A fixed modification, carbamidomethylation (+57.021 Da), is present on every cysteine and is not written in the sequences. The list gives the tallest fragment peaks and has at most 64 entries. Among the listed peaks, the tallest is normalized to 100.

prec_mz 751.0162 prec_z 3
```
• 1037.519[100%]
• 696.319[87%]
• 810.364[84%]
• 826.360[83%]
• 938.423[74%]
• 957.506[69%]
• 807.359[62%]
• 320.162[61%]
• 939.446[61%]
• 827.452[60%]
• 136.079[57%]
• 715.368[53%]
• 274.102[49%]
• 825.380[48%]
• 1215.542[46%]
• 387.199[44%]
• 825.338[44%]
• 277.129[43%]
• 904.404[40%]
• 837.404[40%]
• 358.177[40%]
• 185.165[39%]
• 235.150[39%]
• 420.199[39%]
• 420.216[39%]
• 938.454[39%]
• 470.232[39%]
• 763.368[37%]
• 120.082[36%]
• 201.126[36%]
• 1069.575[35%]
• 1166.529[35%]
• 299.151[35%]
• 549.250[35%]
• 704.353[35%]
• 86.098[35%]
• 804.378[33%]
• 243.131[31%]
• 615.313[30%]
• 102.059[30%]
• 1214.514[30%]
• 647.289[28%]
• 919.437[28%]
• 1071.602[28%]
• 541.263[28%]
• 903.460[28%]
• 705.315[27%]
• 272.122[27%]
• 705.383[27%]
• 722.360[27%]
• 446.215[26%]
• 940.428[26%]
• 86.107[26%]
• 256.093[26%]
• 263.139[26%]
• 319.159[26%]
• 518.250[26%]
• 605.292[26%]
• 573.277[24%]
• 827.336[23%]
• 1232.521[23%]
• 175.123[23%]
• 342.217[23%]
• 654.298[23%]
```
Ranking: {"VYGLN(+0.98)GVMSYEVLEFETGDK": 0.95}
Molecular formula: C101H151N21O35S; Precursor error: -6.0 ppm; Cleavages seen: 10 of 19; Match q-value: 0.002; Observed mass: 2250.027 Da
Peak identities: 86.098 (immonium L/I); 120.082 (immonium F); 256.093 (int TGD-H2O); 263.139 (b2); 272.122 (int N(+0.98)GV); 274.102 (int TGD); 319.159 (y3); 320.162 (b3); 420.216 (y4); 549.250 (y5); 605.292 (b6); 696.319 (y6); 704.353 (b7); 807.359 (y7-H2O); 938.454 (y8); 1037.519 (y9)

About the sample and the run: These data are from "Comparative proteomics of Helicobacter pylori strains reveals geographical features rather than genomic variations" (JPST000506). Sample conditions: organism: Helicobacter pylori. The protease here was trypsin.